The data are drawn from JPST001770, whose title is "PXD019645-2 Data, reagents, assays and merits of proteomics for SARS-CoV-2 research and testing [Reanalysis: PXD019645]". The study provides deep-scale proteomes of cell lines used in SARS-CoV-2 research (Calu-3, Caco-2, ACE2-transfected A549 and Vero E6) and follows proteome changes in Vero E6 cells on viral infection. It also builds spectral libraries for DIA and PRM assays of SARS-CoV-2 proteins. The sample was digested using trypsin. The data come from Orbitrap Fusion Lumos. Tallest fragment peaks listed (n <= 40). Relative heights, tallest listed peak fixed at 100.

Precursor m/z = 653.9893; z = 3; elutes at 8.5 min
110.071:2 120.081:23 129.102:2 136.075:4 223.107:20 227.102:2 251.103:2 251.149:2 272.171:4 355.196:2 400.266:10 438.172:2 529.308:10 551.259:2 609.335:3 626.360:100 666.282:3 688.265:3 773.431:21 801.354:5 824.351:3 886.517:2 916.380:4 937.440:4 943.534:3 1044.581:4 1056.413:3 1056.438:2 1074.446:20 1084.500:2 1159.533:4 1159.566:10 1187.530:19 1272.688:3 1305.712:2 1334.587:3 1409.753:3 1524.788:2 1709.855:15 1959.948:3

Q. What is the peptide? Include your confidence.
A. {"SYGQDHLDTGLFPEKPR": 0.99}

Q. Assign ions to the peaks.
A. imm H = 110.071, imm F = 120.081, imm Y = 136.075, a2+ = 223.107, internal PE = 227.102, b2+ = 251.103, internal HL = 251.149, y2+ = 272.171, internal PEK = 355.196, y3+ = 400.266, internal GQDH = 438.172, y4+ = 529.308, y5-NH3+ = 609.335, y5+ = 626.360, b6+ = 688.265, y6+ = 773.431, b7+ = 801.354, y7+ = 886.517, b8+ = 916.380, y8+ = 943.534, y9+ = 1044.581, b10-H2O+ = 1056.438, b10+ = 1074.446, a11+ = 1159.533, b11+ = 1187.530, y11+ = 1272.688, b12+ = 1334.587, y12+ = 1409.753, y13+ = 1524.788, y15+ = 1709.855, p+ = 1959.948

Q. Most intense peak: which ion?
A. m/z 626.360 is due to y5+, that is, the last 5 residues (PEKPR), charge 1+.

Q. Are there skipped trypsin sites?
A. No missed sites.